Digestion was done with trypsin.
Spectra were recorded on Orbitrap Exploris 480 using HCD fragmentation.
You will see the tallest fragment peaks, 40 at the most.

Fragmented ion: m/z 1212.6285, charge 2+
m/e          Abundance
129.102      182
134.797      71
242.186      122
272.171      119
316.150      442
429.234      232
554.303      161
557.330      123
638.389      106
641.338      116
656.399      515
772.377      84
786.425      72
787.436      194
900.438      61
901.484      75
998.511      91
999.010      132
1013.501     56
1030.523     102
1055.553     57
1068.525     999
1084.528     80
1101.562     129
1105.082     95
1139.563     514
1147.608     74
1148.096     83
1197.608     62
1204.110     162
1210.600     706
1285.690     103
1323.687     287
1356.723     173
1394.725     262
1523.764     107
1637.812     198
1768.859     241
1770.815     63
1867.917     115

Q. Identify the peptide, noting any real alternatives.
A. TDVLKVMNEAIAAPAQMSPNAPR (prob. 99%)

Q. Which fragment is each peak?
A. 242.186 int LK | 272.171 y2 | 316.150 b3 | 429.234 b4 | 554.303 y5 | 557.330 b5 | 638.389 b6-H2O | 641.338 y6 | 656.399 b6 | 772.377 y7 | 787.436 b7 | 900.438 y8 | 901.484 b8 | 998.511 y19++ | 999.010 y19++ isotope | 1013.501 b9-NH3 | 1030.523 b9 | 1068.525 y10 | 1084.528 b10-NH3 | 1101.562 b10 | 1139.563 y11 | 1197.608 b11-NH3 | 1204.110 precursor-NH3++ | 1210.600 y12 | 1285.690 b12 | 1323.687 y13 | 1356.723 b13 | 1394.725 y14 | 1523.764 y15 | 1637.812 y16 | 1768.859 y17 | 1867.917 y18

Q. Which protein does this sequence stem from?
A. Polyribonucleotide nucleotidyltransferase (pnp, B2UNA9), residues 538 to 560.

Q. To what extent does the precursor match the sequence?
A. Error in ppm: +5.1 (calculated m/z 1212.6223).